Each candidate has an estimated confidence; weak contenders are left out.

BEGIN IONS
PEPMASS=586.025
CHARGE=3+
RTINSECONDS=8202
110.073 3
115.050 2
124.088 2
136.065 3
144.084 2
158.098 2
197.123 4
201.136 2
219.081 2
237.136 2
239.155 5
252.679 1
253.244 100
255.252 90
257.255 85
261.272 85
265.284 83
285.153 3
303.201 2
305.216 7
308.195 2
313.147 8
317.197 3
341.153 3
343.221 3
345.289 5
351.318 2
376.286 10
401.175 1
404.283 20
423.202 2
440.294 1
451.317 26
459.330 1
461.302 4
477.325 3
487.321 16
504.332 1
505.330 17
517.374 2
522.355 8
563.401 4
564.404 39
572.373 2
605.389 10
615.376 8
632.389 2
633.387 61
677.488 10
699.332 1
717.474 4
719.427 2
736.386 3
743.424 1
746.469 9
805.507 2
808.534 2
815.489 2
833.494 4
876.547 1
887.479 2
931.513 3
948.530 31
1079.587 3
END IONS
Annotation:
- y1 +K(tmtpro), 451.317
- y2 +L, 564.404
- y3 +I, 677.488
- y4 +M, 808.534
- b1 +(tmtpro)-V, 404.283
- b2 +T, 505.330
- b3 +Q, 633.387
- b4 +I, 746.469
- b5 +S, 833.494
- b6 +D, 948.530
- b7 +M, 1079.587
- b2-H2O, 487.321
- b3-H2O, 615.376
- b5-H2O, 815.489
- b6-NH3, 931.513
- a1, 376.286
- a3, 605.389
- a5, 805.507
- cleaved tag, 305.216
Rank 1: (tmtpro)-VTQISDMILK(tmtpro) (high, 99%)
PTMs: a TMTpro tag on the N-terminus and a TMTpro tag on K10
Formula: C66[13C]14H140N14[15N]4O22S
Calculated mass: 1755.0461 Da
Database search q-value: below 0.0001
Protein: Kinesin-like protein KIF11 (LOC113839111, A0A9J7HDL4)
Location: 600-609
Taxon: Cricetulus griseus

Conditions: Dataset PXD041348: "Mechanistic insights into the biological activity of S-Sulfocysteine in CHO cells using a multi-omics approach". The specimen is from Cricetulus griseus. Experimental condition: run type: fraction series; strain: CHO-K1 GS; material: cells; extract: tryptic peptides, high pH reversed-phase fraction; fraction: fraction 4. Digestion enzyme: trypsin. Mass spectrometer used: timsTOF Pro.